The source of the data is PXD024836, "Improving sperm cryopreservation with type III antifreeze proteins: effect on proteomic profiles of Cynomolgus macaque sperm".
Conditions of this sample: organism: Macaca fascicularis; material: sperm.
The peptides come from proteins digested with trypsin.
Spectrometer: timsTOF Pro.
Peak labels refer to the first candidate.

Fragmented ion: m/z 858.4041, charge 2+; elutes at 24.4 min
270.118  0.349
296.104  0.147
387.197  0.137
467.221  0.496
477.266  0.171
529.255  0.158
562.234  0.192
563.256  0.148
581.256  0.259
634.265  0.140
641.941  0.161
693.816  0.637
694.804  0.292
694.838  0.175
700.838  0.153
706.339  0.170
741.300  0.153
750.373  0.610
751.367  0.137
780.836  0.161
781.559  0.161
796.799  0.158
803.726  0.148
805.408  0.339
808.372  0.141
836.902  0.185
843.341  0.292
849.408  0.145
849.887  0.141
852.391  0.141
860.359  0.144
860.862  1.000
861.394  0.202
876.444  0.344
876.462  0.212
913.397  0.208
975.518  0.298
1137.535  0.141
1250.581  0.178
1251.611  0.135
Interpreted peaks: 467.221: b4, 563.256: b5-18, 741.300: b6, 750.373: y12^2, 805.408: y6, 849.408: p-18^2, 849.887: p-17^2, 876.462: y7, 975.518: y8
Peptide candidates:
  TDLHNC(+57.02)VAYIQEPR (prob. 90%)
Calculated monoisotopic mass: 1714.8097 Da
Mass error: -9.4 ppm
Share of listed intensity explained: 27%
Bonds covered: 5 of 13
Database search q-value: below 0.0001
Measured neutral mass: 1714.794 Da
Order taken from the database: T1-D2, L3-H4, N5-C6, Y9-R14